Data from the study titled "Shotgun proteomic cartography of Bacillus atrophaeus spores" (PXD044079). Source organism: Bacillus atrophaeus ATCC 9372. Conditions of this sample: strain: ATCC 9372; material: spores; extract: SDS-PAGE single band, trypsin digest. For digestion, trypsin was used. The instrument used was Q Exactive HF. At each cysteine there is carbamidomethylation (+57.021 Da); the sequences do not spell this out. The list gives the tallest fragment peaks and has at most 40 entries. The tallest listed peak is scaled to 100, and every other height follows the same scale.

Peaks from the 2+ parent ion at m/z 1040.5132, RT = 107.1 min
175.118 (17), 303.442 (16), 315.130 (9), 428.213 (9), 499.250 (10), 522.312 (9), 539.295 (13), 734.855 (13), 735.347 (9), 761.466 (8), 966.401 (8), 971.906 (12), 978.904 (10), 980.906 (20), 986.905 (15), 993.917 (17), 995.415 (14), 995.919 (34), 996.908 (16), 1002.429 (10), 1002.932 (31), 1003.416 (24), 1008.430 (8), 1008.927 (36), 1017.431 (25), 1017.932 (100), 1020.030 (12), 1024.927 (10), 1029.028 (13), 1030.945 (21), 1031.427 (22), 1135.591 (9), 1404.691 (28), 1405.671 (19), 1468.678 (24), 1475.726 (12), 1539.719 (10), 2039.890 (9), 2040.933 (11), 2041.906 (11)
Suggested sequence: AGADIIAPSNM(ox)M(ox)DGFVAVIR
Match confidence: 90%
Runners-up: none
Theoretical neutral mass: 2079.0129 Da
Intensity explained: 18%
Bonds covered: 6 of 19
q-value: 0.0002
From protein: Delta-aminolevulinic acid dehydratase (BATR1942_11835, A0ABN3ZBG2)
Precursor neutral mass: 2079.012 Da
Residues whose order the peaks leave open: A1-D4, P8-D13, G14-I19
Interpreted peaks:
175.118  y(1)
315.130  b(4)
428.213  b(5)
734.855  y(13) 2+
761.466  y(7)
1404.691  y(13)-CH4SO
1468.678  y(13)
1475.726  y(14)-CH4SO
1539.719  y(14)